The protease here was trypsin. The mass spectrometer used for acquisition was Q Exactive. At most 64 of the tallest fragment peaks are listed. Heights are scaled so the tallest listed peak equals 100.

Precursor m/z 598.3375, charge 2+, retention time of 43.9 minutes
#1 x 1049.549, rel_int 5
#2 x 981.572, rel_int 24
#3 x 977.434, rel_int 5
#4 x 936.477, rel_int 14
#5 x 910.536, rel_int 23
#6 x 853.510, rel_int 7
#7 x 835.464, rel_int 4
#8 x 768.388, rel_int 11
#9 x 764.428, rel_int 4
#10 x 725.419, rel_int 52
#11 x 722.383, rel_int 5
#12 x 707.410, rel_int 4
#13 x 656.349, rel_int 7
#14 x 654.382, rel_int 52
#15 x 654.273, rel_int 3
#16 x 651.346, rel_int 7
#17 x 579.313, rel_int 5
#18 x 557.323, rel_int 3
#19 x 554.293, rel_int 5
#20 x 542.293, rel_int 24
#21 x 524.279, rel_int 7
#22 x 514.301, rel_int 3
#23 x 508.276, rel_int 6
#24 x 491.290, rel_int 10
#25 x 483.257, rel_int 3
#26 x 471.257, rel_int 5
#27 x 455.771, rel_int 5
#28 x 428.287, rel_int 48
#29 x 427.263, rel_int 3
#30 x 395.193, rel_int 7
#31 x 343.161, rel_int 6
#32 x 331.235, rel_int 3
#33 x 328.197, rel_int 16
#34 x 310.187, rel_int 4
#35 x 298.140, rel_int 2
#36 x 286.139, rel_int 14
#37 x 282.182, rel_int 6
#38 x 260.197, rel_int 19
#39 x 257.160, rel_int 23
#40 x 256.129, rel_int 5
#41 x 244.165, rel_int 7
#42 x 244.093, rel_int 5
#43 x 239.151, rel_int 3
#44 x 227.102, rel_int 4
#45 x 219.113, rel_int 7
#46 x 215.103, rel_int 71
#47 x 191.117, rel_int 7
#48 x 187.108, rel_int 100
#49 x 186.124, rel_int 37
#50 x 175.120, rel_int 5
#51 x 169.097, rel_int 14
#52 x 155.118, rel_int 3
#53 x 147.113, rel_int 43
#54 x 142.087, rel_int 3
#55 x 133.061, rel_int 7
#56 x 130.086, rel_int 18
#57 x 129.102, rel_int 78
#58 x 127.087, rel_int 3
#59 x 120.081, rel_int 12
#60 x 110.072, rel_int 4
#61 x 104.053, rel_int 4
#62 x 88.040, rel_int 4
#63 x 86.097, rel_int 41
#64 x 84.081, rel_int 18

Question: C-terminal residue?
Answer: Lysine (K).

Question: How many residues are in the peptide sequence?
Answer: It contains 12 residues.

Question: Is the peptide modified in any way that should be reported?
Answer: The answer is no.

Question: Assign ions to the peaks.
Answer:
ion	m/z
y1 +K	147.113
y2 +I	260.197
y3 +A	331.235
y4 +P	428.287
y5 +E	557.323
y6 +P	654.382
y7 +A	725.419
y8 +K	853.510
y8²⁺	427.263
y9 +G	910.536
y9²⁺	455.771
y10 +A	981.572
y10²⁺	491.290
b2 +DV	215.103
b3 +A	286.139
b4 +G	343.161
b5 +K	471.257
b6 +A	542.293
b8 +PE	768.388
b10 +PA	936.477
y1-H2O	129.102
y1-NH3	130.086
y7-H2O	707.410
b6-H2O	524.279
a1	88.040
a2	187.108
a6	514.301
int AP	169.097
int GK	186.124
int PE	227.102
int AGK	257.160
int PAI	282.182
int APE	298.140
int AGKA	328.197
int APEP	395.193
int PEPAI	508.276
imm K-NH3	84.081
imm L/I	86.097

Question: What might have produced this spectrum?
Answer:
* DVAGKAPEPAIK (prob. 99%)

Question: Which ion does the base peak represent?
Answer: At m/z 187.108 the ion is a2, which denotes the first 2 residues (DV), charge 1+, minus CO.